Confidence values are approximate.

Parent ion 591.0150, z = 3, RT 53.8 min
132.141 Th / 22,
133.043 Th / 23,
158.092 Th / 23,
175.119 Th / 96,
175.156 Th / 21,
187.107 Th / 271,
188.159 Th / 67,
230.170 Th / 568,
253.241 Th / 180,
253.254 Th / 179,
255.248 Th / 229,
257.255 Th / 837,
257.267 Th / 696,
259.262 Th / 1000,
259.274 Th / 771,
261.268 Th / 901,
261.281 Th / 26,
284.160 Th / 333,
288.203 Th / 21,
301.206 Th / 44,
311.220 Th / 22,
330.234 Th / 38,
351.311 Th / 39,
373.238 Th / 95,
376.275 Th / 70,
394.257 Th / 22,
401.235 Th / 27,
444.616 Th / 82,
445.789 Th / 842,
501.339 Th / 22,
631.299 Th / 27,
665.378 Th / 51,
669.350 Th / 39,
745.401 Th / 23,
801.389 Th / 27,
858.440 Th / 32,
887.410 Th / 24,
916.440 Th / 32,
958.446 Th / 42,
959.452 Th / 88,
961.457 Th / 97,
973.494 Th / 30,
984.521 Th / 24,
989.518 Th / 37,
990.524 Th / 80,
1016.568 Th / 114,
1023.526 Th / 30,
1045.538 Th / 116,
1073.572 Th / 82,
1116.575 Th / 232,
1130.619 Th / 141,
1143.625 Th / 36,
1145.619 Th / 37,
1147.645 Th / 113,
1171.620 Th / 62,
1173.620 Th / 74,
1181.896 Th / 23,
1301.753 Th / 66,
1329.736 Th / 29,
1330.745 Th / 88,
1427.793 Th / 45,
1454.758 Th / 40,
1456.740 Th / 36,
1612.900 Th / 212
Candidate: [TMT6plex]-AK[TMT6plex]EGGDNK[TMT6plex]PPA (confidence 90%)
Modifications: a TMT 6/10/11-plex tag on the N-terminus, a TMT 6/10/11-plex tag on K2 and a TMT 6/10/11-plex tag on K8
Formula: C69[13C]12H134N17[15N]3O23
Monoisotopic mass: 1770.0244 Da
Mass error: -0.7 ppm
Matched intensity: 15%
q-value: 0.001
Source protein: Multiple coagulation factor deficiency protein 2 (MGAL_10B026865, A0A8B6D0Z0)
Organism: Mytilus galloprovincialis
Labelled peaks: 230.170 -> whole tag; 284.160 -> y3; 187.107 -> y2; 1130.619 -> b7; 1016.568 -> b6; 301.206 -> b1; 984.521 -> y8; 394.257 -> b3++

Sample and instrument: Source organism: Mytilus galloprovincialis. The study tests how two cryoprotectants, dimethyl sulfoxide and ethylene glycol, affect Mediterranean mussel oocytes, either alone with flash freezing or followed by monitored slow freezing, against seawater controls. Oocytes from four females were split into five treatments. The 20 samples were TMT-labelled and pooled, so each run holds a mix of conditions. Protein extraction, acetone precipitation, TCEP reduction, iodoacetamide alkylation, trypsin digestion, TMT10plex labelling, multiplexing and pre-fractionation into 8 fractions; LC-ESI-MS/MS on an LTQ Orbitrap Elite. Experimental condition: material: oocytes; multiplexed conditions: seawater control, DMSO 1.5 M, ethylene glycol 1.5 M, each cryoprotectant with flash freezing or monitored slow freezing; fraction: 4. The peptides come from proteins digested with trypsin. Source instrument: LTQ Orbitrap Elite.